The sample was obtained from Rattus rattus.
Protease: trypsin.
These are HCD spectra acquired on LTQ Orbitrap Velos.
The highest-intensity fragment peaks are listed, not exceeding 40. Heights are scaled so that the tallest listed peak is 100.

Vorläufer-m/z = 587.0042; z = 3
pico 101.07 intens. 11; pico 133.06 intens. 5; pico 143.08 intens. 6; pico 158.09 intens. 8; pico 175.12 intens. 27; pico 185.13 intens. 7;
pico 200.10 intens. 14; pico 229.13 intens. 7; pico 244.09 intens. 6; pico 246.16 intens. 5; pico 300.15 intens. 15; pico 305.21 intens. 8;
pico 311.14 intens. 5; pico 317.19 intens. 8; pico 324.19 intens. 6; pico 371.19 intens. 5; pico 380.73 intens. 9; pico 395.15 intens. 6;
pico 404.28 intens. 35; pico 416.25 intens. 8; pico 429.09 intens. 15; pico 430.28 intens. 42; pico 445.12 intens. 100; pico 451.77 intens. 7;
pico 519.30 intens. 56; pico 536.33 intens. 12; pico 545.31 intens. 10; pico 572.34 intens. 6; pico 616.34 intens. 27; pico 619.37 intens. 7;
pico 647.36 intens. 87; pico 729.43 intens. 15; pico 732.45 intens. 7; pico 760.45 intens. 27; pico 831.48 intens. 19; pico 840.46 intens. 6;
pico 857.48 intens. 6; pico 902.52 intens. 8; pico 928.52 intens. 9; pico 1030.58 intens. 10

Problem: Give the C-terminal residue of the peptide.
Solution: Arginine, i.e. R.

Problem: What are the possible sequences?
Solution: (+304.21)-VDQLAAQLADLAAR, 99%

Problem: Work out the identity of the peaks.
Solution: 175.12 -> y1, 246.16 -> y2, 317.19 -> y3, 430.28 -> y4, 545.31 -> y5, 616.34 -> y6, 729.43 -> y7, 857.48 -> y8, 928.52 -> y9, 404.28 -> b1, 519.30 -> b2, 647.36 -> b3, 760.45 -> b4, 831.48 -> b5, 902.52 -> b6, 1030.58 -> b7, 158.09 -> y1-NH3, 229.13 -> y2-NH3, 840.46 -> y8-NH3, 619.37 -> a3, 732.45 -> a4, 143.08 -> internal-AA, 185.13 -> internal-LA, 200.10 -> internal-AQ, 244.09 -> internal-DQ, 300.15 -> internal-LAD, 371.19 -> internal-ADLA, 101.07 -> immonium Q, 305.21 -> intact tag